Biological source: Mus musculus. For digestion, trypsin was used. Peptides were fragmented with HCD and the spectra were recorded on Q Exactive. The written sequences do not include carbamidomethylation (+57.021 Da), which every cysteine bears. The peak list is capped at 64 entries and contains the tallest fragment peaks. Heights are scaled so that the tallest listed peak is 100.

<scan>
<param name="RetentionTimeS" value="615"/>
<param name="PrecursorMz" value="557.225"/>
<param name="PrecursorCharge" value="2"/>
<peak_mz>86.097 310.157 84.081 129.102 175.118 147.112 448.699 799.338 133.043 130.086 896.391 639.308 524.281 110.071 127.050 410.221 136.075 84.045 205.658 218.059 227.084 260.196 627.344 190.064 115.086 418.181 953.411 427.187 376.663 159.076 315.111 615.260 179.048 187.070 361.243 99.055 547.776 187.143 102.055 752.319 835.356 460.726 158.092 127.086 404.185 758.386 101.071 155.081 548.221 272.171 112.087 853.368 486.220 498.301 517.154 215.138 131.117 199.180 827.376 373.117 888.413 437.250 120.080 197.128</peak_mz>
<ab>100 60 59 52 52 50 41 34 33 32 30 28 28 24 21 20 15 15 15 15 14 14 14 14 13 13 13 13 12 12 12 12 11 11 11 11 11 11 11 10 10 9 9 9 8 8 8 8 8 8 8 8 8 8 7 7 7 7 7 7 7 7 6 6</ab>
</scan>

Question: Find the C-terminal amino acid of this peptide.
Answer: R, arginine.

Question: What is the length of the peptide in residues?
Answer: Length: 9 residues.

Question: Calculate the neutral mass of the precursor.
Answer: The expression (m/z − 1.00728) × 2 evaluates to 1112.435 Da.

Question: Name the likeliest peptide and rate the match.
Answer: CGPCN(+0.98)SYVR
Probability: 99%
Could also be: none

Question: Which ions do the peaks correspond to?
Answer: {"175.118": "y1", "437.250": "y3", "524.281": "y4", "639.308": "y5", "799.338": "y6", "896.391": "y7", "448.699": "y7 2+", "953.411": "y8", "218.059": "b2", "315.111": "b3", "158.092": "y1-NH3", "133.043": "a1", "190.064": "a2", "548.221": "precursor-H2O 2+", "373.117": "int. PCN(+0.98)", "112.087": "imm. R-NH3", "136.075": "imm. Y"}